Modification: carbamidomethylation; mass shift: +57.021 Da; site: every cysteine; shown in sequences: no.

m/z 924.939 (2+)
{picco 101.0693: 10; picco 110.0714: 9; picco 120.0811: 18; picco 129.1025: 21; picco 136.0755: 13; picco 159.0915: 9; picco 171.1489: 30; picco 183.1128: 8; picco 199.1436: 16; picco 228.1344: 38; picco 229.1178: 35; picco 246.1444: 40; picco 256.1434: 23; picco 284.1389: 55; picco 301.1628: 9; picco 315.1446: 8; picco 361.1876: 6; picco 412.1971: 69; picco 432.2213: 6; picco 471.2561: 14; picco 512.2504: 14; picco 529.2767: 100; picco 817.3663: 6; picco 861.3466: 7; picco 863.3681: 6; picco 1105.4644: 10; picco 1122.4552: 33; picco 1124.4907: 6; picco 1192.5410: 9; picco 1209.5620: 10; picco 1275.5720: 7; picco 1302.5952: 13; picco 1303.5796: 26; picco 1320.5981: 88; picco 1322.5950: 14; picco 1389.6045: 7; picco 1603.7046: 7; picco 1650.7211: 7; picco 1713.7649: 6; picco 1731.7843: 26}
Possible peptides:
#1 VVGGFNCEKNSQPWQV: 99%
Mods: only the fixed ones | Formula: C81H121N23O25S | Matched intensity: 82% | Cleavages seen: 9 of 15 | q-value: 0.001
Explained peaks:
y4	529.2767
b12	1320.5981
internal-QPW	412.1971
internal-PW	284.1389
y2	246.1444
y2-H2O	228.1344
y2-NH3	229.1178
a2	171.1489
b15	1731.7843
b12-NH3	1303.5796
internal-PW-CO	256.1434
F immonium	120.0811
b2	199.1436
y4-NH3	512.2504
b12-H2O	1302.5952
Q immonium	101.0693
b11	1192.5410
W immonium	159.0915
internal-WQ	315.1446
y11	1389.6045
y10	1275.5720
b14	1603.7046
y14	1650.7211
internal-VGGF	361.1876
b8	863.3681
b15-H2O	1713.7649
y3	432.2213
y14-NH3^2+	817.3663

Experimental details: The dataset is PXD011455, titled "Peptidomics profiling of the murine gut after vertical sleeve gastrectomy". Sample organism: Mus musculus. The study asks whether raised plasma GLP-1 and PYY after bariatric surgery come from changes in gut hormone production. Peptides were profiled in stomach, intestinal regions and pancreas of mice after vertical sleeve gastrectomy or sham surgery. The sample: extract: 80% acetonitrile supernatant, HLB solid phase extraction, reduced and alkylated peptides. Which protease was used? None; the peptides were measured undigested. The peptides were measured on Q Exactive.